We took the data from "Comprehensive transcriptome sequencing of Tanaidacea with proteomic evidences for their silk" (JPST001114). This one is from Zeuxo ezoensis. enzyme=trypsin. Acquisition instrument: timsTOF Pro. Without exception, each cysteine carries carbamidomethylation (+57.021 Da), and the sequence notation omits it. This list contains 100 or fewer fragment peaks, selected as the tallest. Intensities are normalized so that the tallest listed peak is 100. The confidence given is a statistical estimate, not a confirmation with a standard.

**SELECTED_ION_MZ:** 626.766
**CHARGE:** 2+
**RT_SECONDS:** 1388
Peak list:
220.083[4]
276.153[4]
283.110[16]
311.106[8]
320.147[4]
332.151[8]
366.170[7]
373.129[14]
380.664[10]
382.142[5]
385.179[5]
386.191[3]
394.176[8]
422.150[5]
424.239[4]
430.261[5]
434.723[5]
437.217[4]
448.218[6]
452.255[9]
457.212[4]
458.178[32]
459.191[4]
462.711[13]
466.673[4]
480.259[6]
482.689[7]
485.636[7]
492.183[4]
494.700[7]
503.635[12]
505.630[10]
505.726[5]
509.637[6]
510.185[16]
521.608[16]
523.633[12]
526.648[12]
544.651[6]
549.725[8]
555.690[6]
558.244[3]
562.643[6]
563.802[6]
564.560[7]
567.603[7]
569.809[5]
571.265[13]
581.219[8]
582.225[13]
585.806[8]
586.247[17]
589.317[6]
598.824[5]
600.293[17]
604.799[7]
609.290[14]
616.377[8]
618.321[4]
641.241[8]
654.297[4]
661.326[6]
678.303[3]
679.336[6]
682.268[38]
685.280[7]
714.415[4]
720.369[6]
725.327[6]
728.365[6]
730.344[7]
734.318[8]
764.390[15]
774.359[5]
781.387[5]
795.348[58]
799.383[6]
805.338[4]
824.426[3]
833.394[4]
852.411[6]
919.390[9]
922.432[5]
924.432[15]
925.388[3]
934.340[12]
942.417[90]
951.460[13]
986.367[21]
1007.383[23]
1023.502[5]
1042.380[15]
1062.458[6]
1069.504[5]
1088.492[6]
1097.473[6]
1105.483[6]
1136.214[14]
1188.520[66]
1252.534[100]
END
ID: M[+15.9949]YFLTAHHCG
Probability correct: 0.99
Mods: oxidation on M1
Monoisotopic mass: 1251.5165 Da
Explained intensity: 31%
Cleavages seen: 7 of 9
Precursor neutral mass: 1251.517 Da
Annotated peaks: y_3 (373.129), y_4 (510.185), y_5 (581.219), y_6 (682.268), y_7 (795.348), y_8 (942.417), y_9 (1105.483), b_2 (311.106), b_3 (458.178), b_4 (571.265), y_8-H2O (924.432), y_8-H2O²⁺ (462.711), b_3-CH4SO (394.176), b_5-H2O (654.297), b_6-H2O (725.327), a_2 (283.110)